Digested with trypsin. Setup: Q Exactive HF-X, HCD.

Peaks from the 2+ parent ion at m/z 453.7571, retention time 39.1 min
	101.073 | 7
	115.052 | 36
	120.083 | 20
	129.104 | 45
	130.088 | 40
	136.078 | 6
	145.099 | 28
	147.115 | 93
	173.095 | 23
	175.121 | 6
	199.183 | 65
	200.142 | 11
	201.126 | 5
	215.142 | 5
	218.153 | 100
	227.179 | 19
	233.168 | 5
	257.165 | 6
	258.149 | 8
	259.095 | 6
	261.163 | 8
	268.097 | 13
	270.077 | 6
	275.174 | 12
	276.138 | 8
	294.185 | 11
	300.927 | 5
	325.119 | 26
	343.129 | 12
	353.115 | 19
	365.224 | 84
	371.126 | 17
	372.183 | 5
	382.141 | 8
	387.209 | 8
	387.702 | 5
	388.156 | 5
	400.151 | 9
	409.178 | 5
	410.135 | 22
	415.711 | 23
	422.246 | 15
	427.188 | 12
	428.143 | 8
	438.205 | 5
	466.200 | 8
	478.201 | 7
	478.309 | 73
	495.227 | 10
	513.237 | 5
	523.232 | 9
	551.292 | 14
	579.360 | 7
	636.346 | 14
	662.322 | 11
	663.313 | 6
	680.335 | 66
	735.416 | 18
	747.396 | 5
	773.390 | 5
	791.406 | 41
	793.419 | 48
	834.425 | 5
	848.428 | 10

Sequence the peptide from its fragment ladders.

The precursor ion (m/z 453.7571, charge 2+) has a neutral mass of 905.500 Da.

y series, read from the C-terminus, beginning at water plus a proton (19.018):
y1 147.115: +128.097 = K
y2 275.174: +128.059 = Q
y3 422.246: +147.072 = F
y4 551.292: +129.046 = E
y5 680.335: +129.043 = E
y6 793.419: +113.084 = L/I
MH+ minus the last y ion: 113.09 = L/I

The match is the peptide ILEEFQK. Its calculated mass is 905.486 Da. Note that the steps do not separate L from I.

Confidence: 0.99
Marked peaks: 147.115 y1, 680.335 y5, 199.183 a2, 793.419 y6, 129.104 y1-H2O, 130.088 y1-NH3, 120.083 imm. F, 227.179 b2, 422.246 y3, 551.292 y4, 275.174 y2, 662.322 y5-H2O, 258.149 y2-NH3, 101.073 imm. Q, 257.165 y2-H2O, 663.313 y5-NH3, 372.183 internal LEE